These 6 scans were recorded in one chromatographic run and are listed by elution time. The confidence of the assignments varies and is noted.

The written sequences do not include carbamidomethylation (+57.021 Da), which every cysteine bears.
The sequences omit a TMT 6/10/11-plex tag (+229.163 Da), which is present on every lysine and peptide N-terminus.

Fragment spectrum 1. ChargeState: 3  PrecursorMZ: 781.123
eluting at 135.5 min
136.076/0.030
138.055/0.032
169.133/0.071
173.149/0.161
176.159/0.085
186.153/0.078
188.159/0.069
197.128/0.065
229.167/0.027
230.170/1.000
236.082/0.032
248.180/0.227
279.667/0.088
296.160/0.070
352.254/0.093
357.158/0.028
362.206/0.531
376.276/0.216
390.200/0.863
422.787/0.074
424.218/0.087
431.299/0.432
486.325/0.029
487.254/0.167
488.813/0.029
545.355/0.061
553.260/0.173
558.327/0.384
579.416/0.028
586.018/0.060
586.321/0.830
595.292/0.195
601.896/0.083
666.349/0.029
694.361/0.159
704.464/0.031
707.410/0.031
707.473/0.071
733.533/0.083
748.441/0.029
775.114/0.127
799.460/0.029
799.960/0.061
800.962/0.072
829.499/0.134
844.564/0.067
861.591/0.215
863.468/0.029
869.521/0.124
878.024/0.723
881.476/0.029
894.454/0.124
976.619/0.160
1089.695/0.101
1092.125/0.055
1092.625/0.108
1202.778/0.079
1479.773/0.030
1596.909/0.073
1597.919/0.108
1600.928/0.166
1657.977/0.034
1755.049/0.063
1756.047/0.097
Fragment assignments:
mz,ion
376.276,y1+
733.533,y2+
861.591,y3+
431.299,y3++
976.619,y4+
488.813,y4++
1089.695,y5+
545.355,y5++
1202.778,y6+
601.896,y6++
1657.977,y10+
829.499,y10++
1755.049,y11+
878.024,y11++
390.200,b1+
487.254,b2+
586.321,b3+
881.476,b6+
1479.773,b11+
844.564,y3-NH3+
422.787,y3-NH3++
863.468,b6-H2O+
362.206,a1+
558.327,a3+
775.114,precursor-NH3+++
169.133,int. PV-CO
197.128,int. PV
296.160,int. PPT
424.218,int. PPTQ
486.325,int. QK
553.260,int. PPTQE
666.349,int. PPTQEL
230.170,tag ion
1756.047,y11+ M+1
Peptide: CPVPPTQELLDQKK via the M+1 peak (confident)

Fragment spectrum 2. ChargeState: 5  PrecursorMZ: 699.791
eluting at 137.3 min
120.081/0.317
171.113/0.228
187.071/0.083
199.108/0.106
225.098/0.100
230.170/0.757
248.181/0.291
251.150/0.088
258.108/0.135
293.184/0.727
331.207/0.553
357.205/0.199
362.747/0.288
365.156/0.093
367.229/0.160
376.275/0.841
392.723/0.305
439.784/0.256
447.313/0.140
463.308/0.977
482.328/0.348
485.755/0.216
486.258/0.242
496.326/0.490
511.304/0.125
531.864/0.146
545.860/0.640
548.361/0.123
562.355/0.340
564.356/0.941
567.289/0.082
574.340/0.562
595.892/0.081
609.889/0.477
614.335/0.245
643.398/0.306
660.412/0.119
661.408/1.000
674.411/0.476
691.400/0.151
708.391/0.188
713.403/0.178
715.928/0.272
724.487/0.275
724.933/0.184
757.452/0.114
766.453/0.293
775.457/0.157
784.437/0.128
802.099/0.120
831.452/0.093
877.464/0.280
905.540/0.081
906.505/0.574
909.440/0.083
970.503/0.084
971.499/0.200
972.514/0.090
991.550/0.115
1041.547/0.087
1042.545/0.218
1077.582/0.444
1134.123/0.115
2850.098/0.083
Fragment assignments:
mz,ion
376.275,y1+
463.308,y2+
564.356,y3+
661.408,y4+
331.207,y4++
367.229,b1+
724.487,b2+
362.747,b2++
439.784,b4++
496.326,b5++
545.860,b6++
609.889,b7++
674.411,b8++
724.933,b9++
775.457,b10++
906.505,b12++
991.550,b14++
1077.582,b16++
1134.123,b17++
802.099,b18+++
643.398,y4-H2O+
715.928,b9-H2O++
766.453,b10-H2O++
171.113,int. GI
199.108,int. PT
225.098,int. HS
251.150,int. IH
258.108,int. QE
120.081,F immonium
230.170,tag ion
Peptide: HKPGIVQETTFDLGGDIHSGTALPTSK via the M+1 peak (confident)

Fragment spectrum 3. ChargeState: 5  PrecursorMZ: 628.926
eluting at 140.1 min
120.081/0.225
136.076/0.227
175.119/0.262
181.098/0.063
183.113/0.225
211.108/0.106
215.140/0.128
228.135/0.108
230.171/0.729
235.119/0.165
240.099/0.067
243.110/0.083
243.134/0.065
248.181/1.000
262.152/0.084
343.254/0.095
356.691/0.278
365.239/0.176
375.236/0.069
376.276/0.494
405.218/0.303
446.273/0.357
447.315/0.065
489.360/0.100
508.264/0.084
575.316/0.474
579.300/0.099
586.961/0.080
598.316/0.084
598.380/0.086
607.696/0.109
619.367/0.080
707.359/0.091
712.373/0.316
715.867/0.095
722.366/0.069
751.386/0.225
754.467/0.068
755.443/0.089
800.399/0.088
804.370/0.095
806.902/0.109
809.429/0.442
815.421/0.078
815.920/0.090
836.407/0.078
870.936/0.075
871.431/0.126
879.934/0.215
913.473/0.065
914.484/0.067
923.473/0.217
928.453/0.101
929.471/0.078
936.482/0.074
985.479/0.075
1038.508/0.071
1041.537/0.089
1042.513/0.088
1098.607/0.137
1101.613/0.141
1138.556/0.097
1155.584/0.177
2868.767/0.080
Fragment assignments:
mz,ion
175.119,y1+
262.152,y2+
375.236,y3+
446.273,y4+
575.316,y5+
712.373,y6+
356.691,y6++
809.429,y7+
405.218,y7++
923.473,y8+
1038.508,y9+
343.254,b1+
136.076,Y immonium
230.171,tag ion
Peptide: LNQSQREELGLIEQAYDNPHEALSR via the M+1 peak (fairly confident)

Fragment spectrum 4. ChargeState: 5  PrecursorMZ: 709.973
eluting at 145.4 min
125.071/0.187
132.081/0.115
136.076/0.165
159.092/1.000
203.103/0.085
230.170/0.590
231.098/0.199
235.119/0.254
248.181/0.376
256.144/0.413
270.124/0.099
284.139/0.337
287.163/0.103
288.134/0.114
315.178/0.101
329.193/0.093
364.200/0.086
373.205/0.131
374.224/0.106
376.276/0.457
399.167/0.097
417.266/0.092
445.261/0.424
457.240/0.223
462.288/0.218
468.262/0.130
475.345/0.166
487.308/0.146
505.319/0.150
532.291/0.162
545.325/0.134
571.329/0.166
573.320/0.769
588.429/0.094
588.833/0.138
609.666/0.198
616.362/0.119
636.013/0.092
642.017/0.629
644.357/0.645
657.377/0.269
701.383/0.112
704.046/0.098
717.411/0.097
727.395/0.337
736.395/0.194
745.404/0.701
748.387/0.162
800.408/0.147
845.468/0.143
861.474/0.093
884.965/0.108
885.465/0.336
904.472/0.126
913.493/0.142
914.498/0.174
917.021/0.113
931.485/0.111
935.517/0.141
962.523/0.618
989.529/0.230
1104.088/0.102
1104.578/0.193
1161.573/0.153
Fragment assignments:
mz,ion
376.276,y1+
505.319,y2+
374.224,b2+
445.261,b3+
573.320,b4+
644.357,b5+
745.404,b6+
931.485,b7+
1161.573,b9+
487.308,y2-H2O+
748.387,y4-CH4SO+
861.474,y5-CH4SO+
989.529,y7-CH4SO+
727.395,b6-H2O+
417.266,a3+
545.325,a4+
616.362,a5+
717.411,a6+
935.517,int. PHEKVD
159.092,W immonium
230.170,tag ion
Peptide: SGAQATWTELPWPHEKVDGALCM[+15.9949]EK via the M+1 peak (leaning); else SGAQATWTELP[+15.9949]WPHEKVDGALCMEK via the M+1 peak (doubtful); else SGAQATWTELPWP[+15.9949]HEKVDGALCMEK via the M+1 peak (doubtful)
The peaks do not settle the modification site.

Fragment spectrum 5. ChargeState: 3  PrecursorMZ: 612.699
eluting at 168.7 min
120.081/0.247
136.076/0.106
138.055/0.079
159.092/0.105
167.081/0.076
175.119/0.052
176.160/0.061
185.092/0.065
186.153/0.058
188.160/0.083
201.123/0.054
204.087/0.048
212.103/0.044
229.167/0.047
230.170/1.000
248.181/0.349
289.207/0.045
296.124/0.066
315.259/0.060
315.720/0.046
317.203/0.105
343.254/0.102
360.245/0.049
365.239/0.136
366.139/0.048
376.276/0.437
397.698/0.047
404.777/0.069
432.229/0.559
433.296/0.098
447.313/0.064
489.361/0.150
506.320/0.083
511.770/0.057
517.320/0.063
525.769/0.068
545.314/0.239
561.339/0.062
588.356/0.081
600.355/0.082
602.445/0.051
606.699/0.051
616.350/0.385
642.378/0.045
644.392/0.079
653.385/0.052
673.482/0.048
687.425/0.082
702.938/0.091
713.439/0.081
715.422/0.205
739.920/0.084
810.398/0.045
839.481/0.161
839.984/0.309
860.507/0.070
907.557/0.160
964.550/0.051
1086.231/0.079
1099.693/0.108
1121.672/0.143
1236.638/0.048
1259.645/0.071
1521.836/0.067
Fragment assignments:
mz,ion
376.276,y1+
489.361,y2+
602.445,y3+
673.482,y4+
1121.672,y8+
561.339,y8++
702.938,y11++
317.203,b1+
432.229,b2+
545.314,b3+
616.350,b4+
715.422,b5+
289.207,a1+
517.320,a3+
588.356,a4+
687.425,a5+
606.699,precursor-H2O+++
230.170,tag ion
Peptide: SDLAVPSELALLK and a sodium ion in place of a proton (+21.982 Da), position not fixed by the fragments (fairly confident)

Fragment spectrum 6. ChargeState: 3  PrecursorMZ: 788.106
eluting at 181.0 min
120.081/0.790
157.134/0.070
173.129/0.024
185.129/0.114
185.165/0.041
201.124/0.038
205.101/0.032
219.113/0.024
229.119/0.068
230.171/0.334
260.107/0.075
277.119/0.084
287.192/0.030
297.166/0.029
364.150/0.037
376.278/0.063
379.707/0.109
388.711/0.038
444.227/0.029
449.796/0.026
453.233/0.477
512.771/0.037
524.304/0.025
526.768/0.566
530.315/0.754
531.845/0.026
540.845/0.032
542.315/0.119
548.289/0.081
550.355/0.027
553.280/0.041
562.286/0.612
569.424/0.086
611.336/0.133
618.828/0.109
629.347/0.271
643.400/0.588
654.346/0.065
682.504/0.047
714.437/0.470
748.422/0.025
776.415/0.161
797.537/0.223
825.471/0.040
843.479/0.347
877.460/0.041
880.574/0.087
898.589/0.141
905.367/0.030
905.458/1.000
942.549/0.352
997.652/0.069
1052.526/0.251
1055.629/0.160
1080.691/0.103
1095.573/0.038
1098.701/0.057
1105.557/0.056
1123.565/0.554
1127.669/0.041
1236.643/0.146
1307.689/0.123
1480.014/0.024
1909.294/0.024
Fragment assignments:
mz,ion
376.278,y1+
530.315,y3+
643.400,y4+
714.437,y5+
843.479,y6+
942.549,y7+
1055.629,y8+
287.192,b1+
542.315,b4+
629.347,b5+
776.415,b6+
905.458,b7+
1052.526,b8+
1123.565,b9+
1236.643,b10+
1307.689,b11+
825.471,y6-H2O+
524.304,b4-H2O+
611.336,b5-H2O+
1105.557,b9-H2O+
748.422,a6+
877.460,a7+
1095.573,a9+
157.134,int. AL-CO
185.129,int. AL
201.124,int. VE-CO
219.113,int. FA
229.119,int. VE
277.119,int. FE
364.150,int. SFE
120.081,F immonium
230.171,tag ion
Peptide: GPGTSFEFALAIVEALN[-17.0265]GK (leaning)

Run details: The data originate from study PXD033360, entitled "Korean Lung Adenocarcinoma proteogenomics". Derived from Homo sapiens. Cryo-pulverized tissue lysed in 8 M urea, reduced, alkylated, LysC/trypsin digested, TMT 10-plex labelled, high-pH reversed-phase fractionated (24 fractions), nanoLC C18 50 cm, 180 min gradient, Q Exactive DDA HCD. Digested with trypsin. The peptide ions were fragmented by HCD; the mass spectrometer was Q Exactive.